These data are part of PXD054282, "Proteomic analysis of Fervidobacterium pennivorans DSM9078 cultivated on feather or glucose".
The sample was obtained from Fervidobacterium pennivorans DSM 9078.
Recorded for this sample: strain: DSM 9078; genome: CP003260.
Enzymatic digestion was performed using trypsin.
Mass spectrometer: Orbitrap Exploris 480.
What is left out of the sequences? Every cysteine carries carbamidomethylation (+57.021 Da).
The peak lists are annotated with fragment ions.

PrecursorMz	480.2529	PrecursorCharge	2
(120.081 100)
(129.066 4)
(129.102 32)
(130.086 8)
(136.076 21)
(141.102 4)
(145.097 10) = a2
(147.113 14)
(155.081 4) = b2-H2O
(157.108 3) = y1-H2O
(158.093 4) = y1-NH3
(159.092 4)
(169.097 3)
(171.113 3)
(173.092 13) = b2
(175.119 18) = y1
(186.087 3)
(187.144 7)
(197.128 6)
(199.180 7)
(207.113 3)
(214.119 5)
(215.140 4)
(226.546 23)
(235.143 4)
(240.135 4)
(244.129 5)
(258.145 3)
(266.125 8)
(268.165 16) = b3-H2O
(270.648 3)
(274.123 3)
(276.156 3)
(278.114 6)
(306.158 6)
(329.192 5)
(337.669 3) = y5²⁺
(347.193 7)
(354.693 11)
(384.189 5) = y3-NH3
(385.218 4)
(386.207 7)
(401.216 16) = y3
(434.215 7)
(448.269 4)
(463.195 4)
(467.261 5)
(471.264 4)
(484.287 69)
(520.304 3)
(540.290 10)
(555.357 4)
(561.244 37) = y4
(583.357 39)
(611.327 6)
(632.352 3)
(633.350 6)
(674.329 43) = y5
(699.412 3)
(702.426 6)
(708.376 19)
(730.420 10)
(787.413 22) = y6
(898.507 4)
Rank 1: ATIICPER
Match confidence: 99%
Mods: only the fixed ones
Monoisotopic mass: 958.4906 Da
Precursor mass error: +0.7 ppm
Cleavages seen: 5 of 7
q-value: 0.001
Source protein: Electron transfer flavoprotein, alpha subunit (Ferpe_1162, H9UCL8)
Residues: 143-150
Observed mass: 958.491 Da
Specificity: one end was not made by the enzyme